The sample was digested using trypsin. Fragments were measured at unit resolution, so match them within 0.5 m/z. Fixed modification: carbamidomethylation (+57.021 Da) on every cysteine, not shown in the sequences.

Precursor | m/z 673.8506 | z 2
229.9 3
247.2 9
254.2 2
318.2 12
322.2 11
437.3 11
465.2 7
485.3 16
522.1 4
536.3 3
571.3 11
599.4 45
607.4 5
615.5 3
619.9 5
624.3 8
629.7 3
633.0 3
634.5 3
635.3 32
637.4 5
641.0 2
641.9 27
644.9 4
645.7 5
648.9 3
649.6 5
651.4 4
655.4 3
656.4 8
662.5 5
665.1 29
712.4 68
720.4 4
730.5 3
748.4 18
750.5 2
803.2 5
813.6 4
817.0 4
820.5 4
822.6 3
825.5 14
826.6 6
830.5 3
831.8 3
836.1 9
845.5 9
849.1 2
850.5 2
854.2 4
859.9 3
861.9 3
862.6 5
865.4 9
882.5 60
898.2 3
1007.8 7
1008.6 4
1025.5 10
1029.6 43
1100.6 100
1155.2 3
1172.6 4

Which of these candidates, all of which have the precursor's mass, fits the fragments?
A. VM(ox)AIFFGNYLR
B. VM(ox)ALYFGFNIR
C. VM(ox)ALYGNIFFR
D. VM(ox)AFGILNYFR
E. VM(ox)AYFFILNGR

Final answer: D, VM(ox)AFGILNYFR. Tally of matched b and y ions: 6 for A, 6 for B, 9 for C, 18 for D and 6 for E.

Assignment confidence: near certain
Peak identities:
322.2 → y2 +FR
485.3 → y3 +Y
599.4 → y4 +N
712.4 → y5 +L
825.5 → y6 +I
882.5 → y7 +G
1029.6 → y8 +F
1100.6 → y9 +A
624.3 → y10^2+ +M(ox)
247.2 → b2 +VM(ox)
318.2 → b3 +A
465.2 → b4 +F
522.1 → b5 +G
635.3 → b6 +I
748.4 → b7 +L
862.6 → b8 +N
1025.5 → b9 +Y
1172.6 → b10 +F
865.4 → y7-NH3
730.5 → b7-H2O
845.5 → b8-NH3
437.3 → a4
665.1 → parent-H2O^2+
826.6 → y6 M+1